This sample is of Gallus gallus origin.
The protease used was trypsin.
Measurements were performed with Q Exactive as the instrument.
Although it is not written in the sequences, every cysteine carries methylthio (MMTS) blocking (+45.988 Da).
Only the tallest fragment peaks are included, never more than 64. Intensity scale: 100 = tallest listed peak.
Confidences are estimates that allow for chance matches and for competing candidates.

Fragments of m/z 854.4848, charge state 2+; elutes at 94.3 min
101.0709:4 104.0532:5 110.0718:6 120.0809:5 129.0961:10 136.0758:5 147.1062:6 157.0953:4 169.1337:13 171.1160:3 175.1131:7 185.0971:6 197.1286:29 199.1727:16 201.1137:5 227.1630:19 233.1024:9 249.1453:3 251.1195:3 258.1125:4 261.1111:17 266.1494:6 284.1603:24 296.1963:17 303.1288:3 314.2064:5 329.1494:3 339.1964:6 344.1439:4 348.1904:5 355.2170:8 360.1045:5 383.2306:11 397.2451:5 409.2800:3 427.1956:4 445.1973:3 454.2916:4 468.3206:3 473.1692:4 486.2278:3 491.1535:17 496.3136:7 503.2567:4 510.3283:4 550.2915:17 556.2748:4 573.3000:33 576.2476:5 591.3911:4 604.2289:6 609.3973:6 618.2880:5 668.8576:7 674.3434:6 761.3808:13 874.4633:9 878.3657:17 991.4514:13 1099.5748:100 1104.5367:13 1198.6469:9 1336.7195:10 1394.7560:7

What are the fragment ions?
[(348.1904, "y(3) +SNK"), (573.3000, "y(5) +PQ"), (674.3434, "y(6) +T"), (761.3808, "y(7) +S"), (874.4633, "y(8) +I"), (1099.5748, "y(10) +PQ"), (550.2915, "y(10) 2+"), (1198.6469, "y(11) +V"), (1394.7560, "y(13) +PV"), (314.2064, "b(3) +LLS"), (510.3283, "b(5) +PV"), (609.3973, "b(6) +V"), (556.2748, "y(5)-NH3"), (296.1963, "b(3)-H2O"), (591.3911, "b(6)-H2O"), (266.1494, "internal SPV-H2O"), (284.1603, "internal SPV"), (383.2306, "internal SPVV"), (397.2451, "internal LSPV"), (427.1956, "internal PQSN"), (101.0709, "imm. Q")]

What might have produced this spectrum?
LLSPVVPQISTPQSNK
Reliability: 99%
Probable co-eluting peptide: MEDDILIMEDQNNK [z=2] - y(4) 503.2567, b(5) 604.2289, y(5) 618.2880, y(7) 878.3657, y(8) 991.4514, y(9) 1104.5367